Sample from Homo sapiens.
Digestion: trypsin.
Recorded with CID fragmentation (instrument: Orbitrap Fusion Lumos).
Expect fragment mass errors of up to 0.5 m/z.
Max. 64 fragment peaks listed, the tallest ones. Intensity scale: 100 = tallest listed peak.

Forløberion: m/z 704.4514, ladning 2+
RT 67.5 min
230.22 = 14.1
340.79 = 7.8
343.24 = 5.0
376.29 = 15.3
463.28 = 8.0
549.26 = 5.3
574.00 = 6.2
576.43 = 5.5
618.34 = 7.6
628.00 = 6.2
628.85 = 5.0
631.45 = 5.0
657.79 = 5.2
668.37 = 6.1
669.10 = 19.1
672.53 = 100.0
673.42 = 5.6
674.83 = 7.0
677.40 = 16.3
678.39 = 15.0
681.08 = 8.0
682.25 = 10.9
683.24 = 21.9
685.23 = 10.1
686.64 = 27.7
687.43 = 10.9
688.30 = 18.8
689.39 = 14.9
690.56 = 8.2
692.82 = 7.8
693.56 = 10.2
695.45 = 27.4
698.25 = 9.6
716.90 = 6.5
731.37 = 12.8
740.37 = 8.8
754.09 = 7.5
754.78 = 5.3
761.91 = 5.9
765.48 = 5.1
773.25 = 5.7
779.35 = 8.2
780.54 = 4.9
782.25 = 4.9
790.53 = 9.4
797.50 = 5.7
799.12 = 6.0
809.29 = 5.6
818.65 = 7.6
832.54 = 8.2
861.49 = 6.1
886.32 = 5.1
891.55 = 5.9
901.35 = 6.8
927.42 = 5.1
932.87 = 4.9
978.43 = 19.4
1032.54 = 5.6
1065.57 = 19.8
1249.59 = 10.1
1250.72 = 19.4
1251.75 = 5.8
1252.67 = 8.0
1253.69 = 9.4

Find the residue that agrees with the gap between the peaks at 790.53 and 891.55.
Measured gap 101.02 versus residue mass 101.05: a match to threonine (T).

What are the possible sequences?
[TMT6plex]-LSSTLTLSK[TMT6plex]
Probability correct: 99%

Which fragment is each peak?
prec-18(2+) at 695.45, y8 at 1065.57, y7 at 978.43, y4 at 677.40, y1 at 376.29, b5 at 731.37, y5 at 790.53, b6 at 832.54, y2 at 463.28, b4 at 618.34, y6 at 891.55, b8 at 1032.54, y3 at 576.43, b1 at 343.24